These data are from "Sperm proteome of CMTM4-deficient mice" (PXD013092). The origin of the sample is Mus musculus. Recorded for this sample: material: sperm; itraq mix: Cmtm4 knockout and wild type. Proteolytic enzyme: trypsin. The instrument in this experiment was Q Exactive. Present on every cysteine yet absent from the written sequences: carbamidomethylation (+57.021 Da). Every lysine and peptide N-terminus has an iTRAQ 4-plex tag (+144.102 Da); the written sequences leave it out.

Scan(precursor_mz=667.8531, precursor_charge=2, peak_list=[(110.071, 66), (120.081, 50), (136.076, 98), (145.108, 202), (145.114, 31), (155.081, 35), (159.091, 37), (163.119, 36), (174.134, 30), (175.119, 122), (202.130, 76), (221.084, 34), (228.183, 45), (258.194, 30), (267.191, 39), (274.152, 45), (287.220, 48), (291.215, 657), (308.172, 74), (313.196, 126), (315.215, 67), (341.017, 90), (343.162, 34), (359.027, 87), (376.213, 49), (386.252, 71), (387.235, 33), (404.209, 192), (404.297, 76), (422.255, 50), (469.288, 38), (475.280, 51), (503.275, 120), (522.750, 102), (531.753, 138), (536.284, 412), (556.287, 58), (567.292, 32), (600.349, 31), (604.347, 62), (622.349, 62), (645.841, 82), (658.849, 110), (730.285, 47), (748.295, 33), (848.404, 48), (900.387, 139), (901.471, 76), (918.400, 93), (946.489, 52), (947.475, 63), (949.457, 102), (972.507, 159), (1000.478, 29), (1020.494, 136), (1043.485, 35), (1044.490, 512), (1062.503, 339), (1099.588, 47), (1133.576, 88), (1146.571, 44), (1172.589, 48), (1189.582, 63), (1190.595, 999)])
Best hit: GLATFCLDK + a sodium ion in place of a proton (+21.982 Da) (site open) - high, 90%
Fragment ions: {"291.215": "y1 +K", "848.404": "y5", "949.457": "y6 +T", "1020.494": "y7 +A", "1133.576": "y8 +L", "567.292": "y8++", "202.130": "b1 +G", "315.215": "b2 +L", "386.252": "b3 +A", "1044.490": "b8", "469.288": "b4-H2O", "174.134": "a1", "287.220": "a2", "658.849": "precursor-H2O++", "120.081": "imm(F)", "145.108": "cleaved tag"}